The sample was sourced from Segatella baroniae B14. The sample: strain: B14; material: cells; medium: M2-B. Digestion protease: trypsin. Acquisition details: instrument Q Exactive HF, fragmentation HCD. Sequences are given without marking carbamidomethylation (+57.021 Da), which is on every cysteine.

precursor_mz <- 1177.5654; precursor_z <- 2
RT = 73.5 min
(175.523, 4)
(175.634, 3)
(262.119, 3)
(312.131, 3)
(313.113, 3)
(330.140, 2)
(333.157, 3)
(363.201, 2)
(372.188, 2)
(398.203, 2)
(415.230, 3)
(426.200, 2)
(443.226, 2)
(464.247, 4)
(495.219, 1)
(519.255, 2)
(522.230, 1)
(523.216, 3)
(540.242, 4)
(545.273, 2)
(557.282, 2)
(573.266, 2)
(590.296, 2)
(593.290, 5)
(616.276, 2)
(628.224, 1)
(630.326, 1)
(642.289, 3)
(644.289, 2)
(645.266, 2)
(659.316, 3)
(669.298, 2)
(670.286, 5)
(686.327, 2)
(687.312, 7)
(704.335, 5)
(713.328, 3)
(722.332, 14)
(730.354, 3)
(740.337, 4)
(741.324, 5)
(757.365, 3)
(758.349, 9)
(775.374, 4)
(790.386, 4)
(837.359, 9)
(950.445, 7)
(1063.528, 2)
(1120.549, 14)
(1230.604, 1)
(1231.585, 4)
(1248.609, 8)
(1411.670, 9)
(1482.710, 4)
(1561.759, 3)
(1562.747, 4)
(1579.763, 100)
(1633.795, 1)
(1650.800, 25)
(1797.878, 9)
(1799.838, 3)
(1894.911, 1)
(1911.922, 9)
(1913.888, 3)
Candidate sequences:
1. ANSGINFAPAYQGLIDEETSTR (confidence 0.99)
Modifications: none
Calculated monoisotopic mass: 2353.1186 Da
Precursor mass error: -1.0 ppm
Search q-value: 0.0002
From protein: Putative SusD/RagB family protein (PBR_2392, D8DUB6)
Residues: 368-389
Taxon: Segatella baroniae
Order not shown by the fragments: A1-G4, S20-R22
Marked peaks: {"363.201": "y3+", "464.247": "y4+", "593.290": "y5+", "722.332": "y6+", "837.359": "y7+", "950.445": "y8+", "1063.528": "y9+", "1120.549": "y10+", "1248.609": "y11+", "1411.670": "y12+", "1482.710": "y13+", "1579.763": "y14+", "790.386": "y14++", "1650.800": "y15+", "1797.878": "y16+", "1911.922": "y17+", "330.140": "b4+", "443.226": "b5+", "704.335": "b7+", "775.374": "b8+", "1230.604": "y11-H2O+", "1231.585": "y11-NH3+", "1561.759": "y14-H2O+", "1562.747": "y14-NH3+", "312.131": "b4-H2O+", "313.113": "b4-NH3+", "426.200": "b5-NH3+", "540.242": "b6-NH3+", "686.327": "b7-H2O+", "687.312": "b7-NH3+", "757.365": "b8-H2O+", "758.349": "b8-NH3+", "415.230": "a5+", "262.119": "NF internal", "333.157": "NFA internal", "372.188": "NSGI internal", "630.326": "PAYQGL internal"}